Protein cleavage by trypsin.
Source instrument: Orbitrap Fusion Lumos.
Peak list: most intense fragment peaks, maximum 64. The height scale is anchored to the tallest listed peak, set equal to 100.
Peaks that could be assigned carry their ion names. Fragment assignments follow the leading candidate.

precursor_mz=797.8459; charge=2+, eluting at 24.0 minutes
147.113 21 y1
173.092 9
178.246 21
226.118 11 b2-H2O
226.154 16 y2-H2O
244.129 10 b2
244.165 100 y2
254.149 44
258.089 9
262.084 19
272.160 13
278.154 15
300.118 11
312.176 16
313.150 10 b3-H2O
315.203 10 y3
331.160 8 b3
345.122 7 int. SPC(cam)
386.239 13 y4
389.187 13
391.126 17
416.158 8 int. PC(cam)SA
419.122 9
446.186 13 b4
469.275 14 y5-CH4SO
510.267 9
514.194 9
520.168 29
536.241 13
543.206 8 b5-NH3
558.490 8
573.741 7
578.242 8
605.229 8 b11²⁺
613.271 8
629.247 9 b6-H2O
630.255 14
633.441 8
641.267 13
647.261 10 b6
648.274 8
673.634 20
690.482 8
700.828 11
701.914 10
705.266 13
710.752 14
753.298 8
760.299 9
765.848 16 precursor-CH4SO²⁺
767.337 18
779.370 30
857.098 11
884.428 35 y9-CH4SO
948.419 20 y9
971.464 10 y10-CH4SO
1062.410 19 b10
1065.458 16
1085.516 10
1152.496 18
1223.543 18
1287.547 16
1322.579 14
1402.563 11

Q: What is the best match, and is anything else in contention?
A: KDSDNSPC(cam)SAM(ox)AAPK 0.99

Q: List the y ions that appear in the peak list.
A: y1, y2, y3, y4 and y9.

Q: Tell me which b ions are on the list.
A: b2, b3, b4, b6, b10 and b11.